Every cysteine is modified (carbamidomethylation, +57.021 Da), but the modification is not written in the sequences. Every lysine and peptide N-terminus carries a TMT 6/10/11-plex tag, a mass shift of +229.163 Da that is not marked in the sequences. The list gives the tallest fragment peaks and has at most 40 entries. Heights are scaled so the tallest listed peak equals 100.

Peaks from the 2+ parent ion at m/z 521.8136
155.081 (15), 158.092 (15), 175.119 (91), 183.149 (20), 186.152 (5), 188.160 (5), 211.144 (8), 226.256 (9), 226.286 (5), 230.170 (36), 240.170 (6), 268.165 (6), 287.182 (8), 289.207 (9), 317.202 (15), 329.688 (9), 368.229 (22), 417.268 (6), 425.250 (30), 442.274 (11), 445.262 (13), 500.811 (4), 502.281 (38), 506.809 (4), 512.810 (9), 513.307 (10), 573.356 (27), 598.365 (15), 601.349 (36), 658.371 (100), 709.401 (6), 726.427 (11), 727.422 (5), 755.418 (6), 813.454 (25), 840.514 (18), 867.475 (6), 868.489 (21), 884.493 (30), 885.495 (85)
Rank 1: SQGVGPIR
Conf.: secure, 99%
Mods: only the fixed ones; Formula: C42[13C]4H80N13[15N]O13; Share of listed intensity explained: 69%; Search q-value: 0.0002; Protein: Golgi-associated PDZ and coiled-coil motif-containing protein (GOPC, Q9HD26); Position in protein: 280-287; Measured neutral mass: 1041.613 Da; Order taken from the database: none
Identified fragments:
  175.12 y1
  442.27 y4
  598.37 y6
  726.43 y7
  317.20 b1
  445.26 b2
  502.28 b3
  601.35 b4
  658.37 b5
  755.42 b6
  158.09 y1-NH3
  368.23 y3-NH3
  425.25 y4-NH3
  709.40 y7-NH3
  289.21 a1
  417.27 a2
  573.36 a4
  512.81 precursor-H2O++
  155.08 int. GP
  183.15 int. PI-CO
  211.14 int. PI
  268.17 int. GPI
  230.17 intact tag
  513.31 precursor-H2O++ iso1

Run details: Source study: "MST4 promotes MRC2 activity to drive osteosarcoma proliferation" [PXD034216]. Biological source: Homo sapiens. The sample: strain: SaOS-2; material: osteosarcoma cells; tmt mix: MST4 overexpression and empty vector control, three replicates each. The protease used was trypsin. Tandem mass spectra were obtained on Orbitrap Fusion by means of HCD fragmentation.